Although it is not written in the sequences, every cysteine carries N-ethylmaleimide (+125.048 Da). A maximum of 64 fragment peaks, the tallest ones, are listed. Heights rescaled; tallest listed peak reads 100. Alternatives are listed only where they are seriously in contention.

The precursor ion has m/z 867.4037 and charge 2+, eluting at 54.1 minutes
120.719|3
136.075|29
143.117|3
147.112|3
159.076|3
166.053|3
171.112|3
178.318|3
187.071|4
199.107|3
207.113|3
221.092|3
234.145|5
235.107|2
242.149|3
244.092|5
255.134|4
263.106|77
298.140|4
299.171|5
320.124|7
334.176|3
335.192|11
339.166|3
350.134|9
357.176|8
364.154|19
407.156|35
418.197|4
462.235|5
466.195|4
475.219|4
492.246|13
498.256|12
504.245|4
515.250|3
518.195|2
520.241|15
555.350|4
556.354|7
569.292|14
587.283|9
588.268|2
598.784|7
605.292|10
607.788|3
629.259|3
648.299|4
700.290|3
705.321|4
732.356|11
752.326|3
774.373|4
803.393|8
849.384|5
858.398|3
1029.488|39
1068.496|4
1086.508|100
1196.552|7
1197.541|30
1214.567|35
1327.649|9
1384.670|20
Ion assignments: 147.112: y1+ | 234.145: y2+ | 335.192: y3+ | 498.256: y4+ | 569.292: y5+ | 732.356: y6+ | 803.393: y7+ | 1029.488: y9+ | 515.250: y9++ | 1086.508: y10+ | 1214.567: y11+ | 607.788: y11++ | 1327.649: y12+ | 1384.670: y13+ | 774.373: y14++ | 187.071: b2+ | 350.134: b3+ | 407.156: b4+ | 520.241: b5+ | 648.299: b6+ | 705.321: b7+ | 1068.496: y10-H2O+ | 1196.552: y11-H2O+ | 1197.541: y11-NH3+ | 598.784: y11-H2O++ | 159.076: a2+ | 492.246: a5+ | 858.398: parent-H2O++ | 143.117: int(GL-CO) | 171.112: int(GL) | 207.113: int(AY-CO) | 221.092: int(YG) | 235.107: int(AY) | 242.149: int(LQ) | 298.140: int(PEA) | 299.171: int(GLQ) | 334.176: int(YGL) | 462.235: int(YGLQ) | 136.075: Y immonium
Peptide call: DAYGLQGPEAYAYTSK
Assignment confidence: 99%
Competing matches: none close
Monoisotopic mass: 1732.7944 Da; Precursor error: -0.9 ppm; Share of listed intensity explained: 71%; Bonds covered: 13 of 15; Neutral mass: 1732.793 Da

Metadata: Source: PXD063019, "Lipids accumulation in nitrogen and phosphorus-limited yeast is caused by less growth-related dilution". The study covers Yarrowia lipolytica and Rhodotorula toruloides. Recorded for this sample: strain: IFO0880; material: cells; method: label-free data-dependent acquisition, Orbitrap Fusion Lumos. For digestion, trypsin was used. Precursors were fragmented using HCD.